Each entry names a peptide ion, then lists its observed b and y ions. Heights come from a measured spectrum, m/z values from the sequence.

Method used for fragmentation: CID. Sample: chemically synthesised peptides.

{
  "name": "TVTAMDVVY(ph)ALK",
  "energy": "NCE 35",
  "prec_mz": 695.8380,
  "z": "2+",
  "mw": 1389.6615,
  "m_z": [201.123, 260.197, 302.171, 331.234, 373.208, 386.704, 444.217, 504.249, 509.738, 545.256, 574.264, 595.780, 619.276, 645.314, 673.332, 718.344, 772.400, 817.412, 887.427, 1018.468, 1060.442, 1089.505, 1131.479, 1190.553, 1244.563],
  "ab": [4, 6, 8, 10, 9, 5, 2, 9, 7, 6, 53, 100, 14, 13, 90, 8, 19, 11, 50, 39, 18, 25, 8, 55, 19],
  "ann": ["b2", "y2", "b3", "y3", "b4", "y6++", "y7++", "b5", "y8++", "y9++", "y4", "y10++", "b6", "y11++", "y5", "b7", "y6", "b8", "y7", "y8", "b9", "y9", "b10", "y10", "b11"]
}

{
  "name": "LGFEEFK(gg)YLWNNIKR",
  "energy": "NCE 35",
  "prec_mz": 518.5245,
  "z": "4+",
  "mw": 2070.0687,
  "m_z": [171.113, 177.452, 277.493, 315.187, 318.181, 322.696, 369.542, 416.298, 447.224, 450.254, 472.277, 483.240, 499.277, 530.341, 542.291, 553.809, 564.772, 576.266, 585.306, 621.314, 634.328, 644.384, 653.336, 674.878, 723.335, 748.412, 812.933, 830.463, 877.455, 965.473, 1128.536],
  "ab": [3, 1, 3, 2, 1, 2, 3, 32, 4, 19, 36, 7, 20, 1, 3, 53, 1, 6, 6, 3, 77, 2, 100, 4, 7, 2, 8, 2, 4, 2, 1],
  "ann": ["b2", "y4+++", "y6+++", "y7+++", "b3", "y5++", "y8+++", "y3", "b4", "y9+++", "y7++", "b7++", "y10+++", "y4", "y11+++", "y8++", "b8++", "b5", "y12+++", "b9++", "y13+++", "y5", "y14+++", "y9++", "b6", "y10++", "y11++", "y6", "y12++", "b7", "b8"]
}

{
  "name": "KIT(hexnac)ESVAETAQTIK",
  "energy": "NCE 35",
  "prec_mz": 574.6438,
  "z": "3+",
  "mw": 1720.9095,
  "m_z": [242.186, 245.155, 260.197, 331.198, 338.182, 361.245, 395.719, 431.232, 466.750, 480.772, 489.303, 524.288, 531.272, 546.313, 560.340, 581.796, 617.314, 661.388, 675.356, 681.343, 731.867, 740.872, 762.388, 788.409, 790.430, 797.415, 861.468, 932.494, 960.536, 1047.568, 1061.536],
  "ab": [6, 2, 14, 15, 3, 21, 11, 58, 25, 9, 64, 14, 17, 35, 100, 4, 17, 83, 10, 19, 67, 24, 19, 39, 44, 6, 62, 14, 12, 1, 9],
  "ann": ["b2", "y4++", "y2", "y6++", "b4++", "y3", "y7++", "b6++", "b7++", "y9++", "y4", "y10++", "b8++", "b3", "y5", "b9++", "b10++", "y6", "b4", "b11++", "b12++", "y12++", "b5", "b13++", "y7", "y13++", "y8", "b7", "y9", "y10", "b8"]
}